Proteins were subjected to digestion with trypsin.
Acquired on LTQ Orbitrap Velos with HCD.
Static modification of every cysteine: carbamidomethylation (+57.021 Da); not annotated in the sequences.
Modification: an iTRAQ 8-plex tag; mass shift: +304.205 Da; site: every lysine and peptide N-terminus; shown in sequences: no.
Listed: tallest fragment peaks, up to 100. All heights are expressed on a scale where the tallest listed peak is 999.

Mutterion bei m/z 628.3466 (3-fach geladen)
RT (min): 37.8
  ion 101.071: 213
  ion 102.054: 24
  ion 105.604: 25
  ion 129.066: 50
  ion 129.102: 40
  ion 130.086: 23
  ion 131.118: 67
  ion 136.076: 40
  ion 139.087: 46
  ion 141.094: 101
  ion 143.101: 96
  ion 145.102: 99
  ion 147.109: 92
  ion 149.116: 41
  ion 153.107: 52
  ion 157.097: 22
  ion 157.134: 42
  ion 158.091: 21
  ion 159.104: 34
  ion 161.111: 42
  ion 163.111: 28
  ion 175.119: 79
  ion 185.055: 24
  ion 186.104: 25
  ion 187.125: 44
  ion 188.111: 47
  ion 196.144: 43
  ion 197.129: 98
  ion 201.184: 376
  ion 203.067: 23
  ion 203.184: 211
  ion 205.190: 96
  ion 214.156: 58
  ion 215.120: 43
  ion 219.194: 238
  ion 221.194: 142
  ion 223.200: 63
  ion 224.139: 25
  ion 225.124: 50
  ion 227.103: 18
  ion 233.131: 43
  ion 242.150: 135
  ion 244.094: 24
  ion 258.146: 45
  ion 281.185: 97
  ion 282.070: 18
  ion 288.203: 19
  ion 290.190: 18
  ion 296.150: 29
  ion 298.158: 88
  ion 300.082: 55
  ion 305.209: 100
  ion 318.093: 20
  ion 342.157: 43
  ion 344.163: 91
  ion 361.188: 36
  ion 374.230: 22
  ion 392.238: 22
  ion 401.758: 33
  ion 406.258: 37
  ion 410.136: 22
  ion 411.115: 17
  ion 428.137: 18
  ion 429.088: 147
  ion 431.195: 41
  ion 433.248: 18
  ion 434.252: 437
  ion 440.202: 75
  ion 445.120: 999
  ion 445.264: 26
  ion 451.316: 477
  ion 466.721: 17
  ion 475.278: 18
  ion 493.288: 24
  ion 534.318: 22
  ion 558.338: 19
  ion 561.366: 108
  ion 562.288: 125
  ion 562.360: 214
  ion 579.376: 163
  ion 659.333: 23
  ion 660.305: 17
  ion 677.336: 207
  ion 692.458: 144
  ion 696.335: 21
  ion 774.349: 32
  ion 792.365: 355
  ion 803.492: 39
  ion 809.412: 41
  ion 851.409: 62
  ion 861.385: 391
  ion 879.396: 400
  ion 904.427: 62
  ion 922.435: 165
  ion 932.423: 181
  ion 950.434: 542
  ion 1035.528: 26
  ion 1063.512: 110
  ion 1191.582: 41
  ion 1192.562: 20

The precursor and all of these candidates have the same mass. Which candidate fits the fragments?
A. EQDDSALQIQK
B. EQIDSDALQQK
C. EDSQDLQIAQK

Candidate A, EQDDSALQIQK. b and y ions matched in the spectrum: 11 for A, 5 for B and 5 for C.

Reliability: 0.99
Matched peaks: {"950.434": "b6", "451.316": "y1", "434.252": "b1", "879.396": "b5", "861.385": "b5-H2O", "792.365": "b4", "101.071": "Imm-Q", "677.336": "b3", "932.423": "b6-H2O", "922.435": "a6", "579.376": "y2", "692.458": "y3", "1063.512": "b7", "561.366": "y2-H2O", "305.209": "intact tag", "851.409": "a5", "300.082": "internal DDS-H2O", "1191.582": "b8", "803.492": "y4-NH3", "406.258": "a1", "774.349": "b4-H2O", "1035.528": "a7", "102.054": "Imm-E", "659.333": "b3-H2O", "534.318": "a2", "318.093": "internal DDS", "290.190": "y2^2", "660.305": "b3-NH3"}